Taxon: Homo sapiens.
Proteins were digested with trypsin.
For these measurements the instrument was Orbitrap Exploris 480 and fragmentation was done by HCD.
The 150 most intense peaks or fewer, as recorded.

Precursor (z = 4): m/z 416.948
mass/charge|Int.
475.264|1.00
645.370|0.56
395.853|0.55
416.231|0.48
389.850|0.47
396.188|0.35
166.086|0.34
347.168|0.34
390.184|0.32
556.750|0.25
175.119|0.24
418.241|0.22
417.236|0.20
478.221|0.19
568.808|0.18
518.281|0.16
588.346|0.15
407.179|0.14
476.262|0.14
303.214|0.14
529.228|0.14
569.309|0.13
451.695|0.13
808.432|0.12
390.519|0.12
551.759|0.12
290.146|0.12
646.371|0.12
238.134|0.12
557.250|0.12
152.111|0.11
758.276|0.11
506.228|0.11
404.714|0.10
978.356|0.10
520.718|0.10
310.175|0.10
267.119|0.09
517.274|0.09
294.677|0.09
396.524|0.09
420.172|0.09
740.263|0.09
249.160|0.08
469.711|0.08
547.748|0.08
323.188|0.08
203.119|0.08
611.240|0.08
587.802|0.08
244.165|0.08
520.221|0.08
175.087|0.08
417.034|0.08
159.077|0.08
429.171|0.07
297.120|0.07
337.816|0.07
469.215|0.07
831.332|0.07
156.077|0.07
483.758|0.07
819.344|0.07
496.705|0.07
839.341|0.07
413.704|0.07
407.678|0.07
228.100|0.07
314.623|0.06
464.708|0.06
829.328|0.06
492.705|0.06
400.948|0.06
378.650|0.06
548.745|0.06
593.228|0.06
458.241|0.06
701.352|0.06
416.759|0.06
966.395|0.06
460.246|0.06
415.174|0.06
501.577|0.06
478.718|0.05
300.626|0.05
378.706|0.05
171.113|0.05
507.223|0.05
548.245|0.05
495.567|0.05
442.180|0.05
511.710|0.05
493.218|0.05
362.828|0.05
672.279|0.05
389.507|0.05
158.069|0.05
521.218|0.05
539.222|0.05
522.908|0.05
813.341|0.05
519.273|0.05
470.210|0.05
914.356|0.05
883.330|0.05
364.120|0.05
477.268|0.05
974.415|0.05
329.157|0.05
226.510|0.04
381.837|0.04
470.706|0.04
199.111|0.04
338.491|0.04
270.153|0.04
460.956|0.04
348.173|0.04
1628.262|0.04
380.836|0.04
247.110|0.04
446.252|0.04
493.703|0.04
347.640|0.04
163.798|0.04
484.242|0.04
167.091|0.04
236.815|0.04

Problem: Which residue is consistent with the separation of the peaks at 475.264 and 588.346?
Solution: The spacing comes out at 113.082. That corresponds to leucine or isoleucine (L/I), residue mass 113.084.

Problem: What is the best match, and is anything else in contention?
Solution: VM(ox)EDHAGTYGLGDRK
How sure: high

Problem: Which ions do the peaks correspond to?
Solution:
  475.264 y4
  645.370 y6
  588.346 y5
  476.262 y4 13C
  303.214 y2
  808.432 y7
  646.371 y6 13C
  238.134 y4++
  152.111 y2++
  404.714 y7++
  294.677 y5++
  420.172 b8-H2O++
  323.188 y6++
  587.802 y11++
  429.171 b8++
  483.758 y9++
  839.341 b8-H2O
  314.623 b5++
  400.948 p-CH4SO++++
  378.650 b7++
  458.241 y4-NH3
  539.222 b10++
  519.273 y10++
  477.268 y4 13C2
  329.157 int. GDR
  270.153 y7+++
  247.110 b2

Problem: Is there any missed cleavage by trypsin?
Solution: 1, namely after R14.

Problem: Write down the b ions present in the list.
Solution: b2, b5, b7, b8 and b10.